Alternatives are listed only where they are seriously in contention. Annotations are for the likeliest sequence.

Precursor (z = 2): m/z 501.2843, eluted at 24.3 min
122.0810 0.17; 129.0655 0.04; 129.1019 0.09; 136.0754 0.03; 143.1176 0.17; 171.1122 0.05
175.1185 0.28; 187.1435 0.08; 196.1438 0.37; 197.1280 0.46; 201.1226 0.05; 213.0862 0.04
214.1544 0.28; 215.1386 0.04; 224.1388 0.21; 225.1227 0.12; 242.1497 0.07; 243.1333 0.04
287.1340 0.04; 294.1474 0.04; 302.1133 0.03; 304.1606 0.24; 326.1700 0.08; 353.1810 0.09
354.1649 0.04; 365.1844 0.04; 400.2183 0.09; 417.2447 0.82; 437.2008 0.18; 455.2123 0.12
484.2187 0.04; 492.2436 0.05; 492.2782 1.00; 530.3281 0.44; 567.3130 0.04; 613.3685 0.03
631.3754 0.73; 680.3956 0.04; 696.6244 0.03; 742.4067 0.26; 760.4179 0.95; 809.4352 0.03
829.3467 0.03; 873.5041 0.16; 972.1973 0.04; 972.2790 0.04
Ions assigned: 492.2782 is precursor-H2O++; 760.4179 is y6; 417.2447 is y3; 631.3754 is y5; 197.1280 is internal TI-H2O; 530.3281 is y4; 175.1185 is y1; 214.1544 is a2; 742.4067 is y6-H2O; 304.1606 is y2; 224.1388 is b2-H2O; 873.5041 is y7; 225.1227 is b2-NH3; 455.2123 is b4-NH3; 353.1810 is b3-H2O; 400.2183 is y3-NH3; 187.1435 is internal TI-CO; 242.1497 is b2; 354.1649 is b3-NH3; 567.3130 is b5-H2O; 287.1340 is y2-NH3; 243.1333 is internal LE; 215.1386 is internal TI; 680.3956 is b6-H2O; 613.3685 is y5-H2O; 809.4352 is b7-H2O
Match: QLETILER (99%)
Formula: C43H76N12O15
Precursor mass error: -1.3 ppm
Bonds covered: 7 of 7
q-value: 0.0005
Precursor neutral mass: 1000.554 Da
Order not fixed by the main ion series: none

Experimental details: The sample was prepared from Spironucleus salmonicida. Recorded for this sample: extract: native anti-HA co-immunoprecipitation eluate. The protease here was trypsin. MS instrument: Orbitrap Fusion Lumos.